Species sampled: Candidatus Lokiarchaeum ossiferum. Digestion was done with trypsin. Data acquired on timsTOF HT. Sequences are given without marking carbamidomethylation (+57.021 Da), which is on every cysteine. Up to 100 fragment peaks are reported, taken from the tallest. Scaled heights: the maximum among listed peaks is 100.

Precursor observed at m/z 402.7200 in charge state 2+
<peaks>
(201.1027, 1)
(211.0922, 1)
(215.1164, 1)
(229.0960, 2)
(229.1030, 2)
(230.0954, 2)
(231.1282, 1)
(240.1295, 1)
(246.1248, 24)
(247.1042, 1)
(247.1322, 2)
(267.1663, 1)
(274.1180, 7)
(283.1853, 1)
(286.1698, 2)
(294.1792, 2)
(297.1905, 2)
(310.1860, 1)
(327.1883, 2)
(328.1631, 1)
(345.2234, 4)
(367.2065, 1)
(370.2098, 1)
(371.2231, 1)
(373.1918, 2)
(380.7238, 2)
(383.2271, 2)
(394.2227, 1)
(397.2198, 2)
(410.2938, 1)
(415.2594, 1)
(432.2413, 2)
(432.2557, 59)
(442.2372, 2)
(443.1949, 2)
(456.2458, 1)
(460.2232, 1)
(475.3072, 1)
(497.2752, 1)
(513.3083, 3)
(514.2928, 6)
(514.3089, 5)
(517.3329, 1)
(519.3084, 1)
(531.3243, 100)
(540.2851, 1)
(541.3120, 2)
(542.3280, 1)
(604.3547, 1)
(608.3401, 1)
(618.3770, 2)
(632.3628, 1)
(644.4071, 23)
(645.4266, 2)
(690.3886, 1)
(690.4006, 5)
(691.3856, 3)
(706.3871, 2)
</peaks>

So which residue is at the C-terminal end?
Arginine, symbol R.

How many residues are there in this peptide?
Peptide length = 7 residues.

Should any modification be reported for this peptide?
None.

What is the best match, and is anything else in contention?
CLVSIGR [probable]

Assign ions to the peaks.
345.2234 y(3); 432.2557 y(4); 531.3243 y(5); 644.4071 y(6); 274.1180 b(2); 373.1918 b(3); 460.2232 b(4); 215.1164 y(2)-NH3; 513.3083 y(5)-H2O; 514.2928 y(5)-NH3; 246.1248 a(2)

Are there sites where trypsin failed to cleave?
Zero.

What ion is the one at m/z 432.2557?
The m/z 432.2557 peak is y(4), meaning the last 4 residues (SIGR), charge 1+.

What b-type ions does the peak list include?
b2, b3 and b4.

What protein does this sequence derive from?
Dihydrolipoyl dehydrogenase (NEF87_001197, A0ABY6HN38), residues 289 to 295.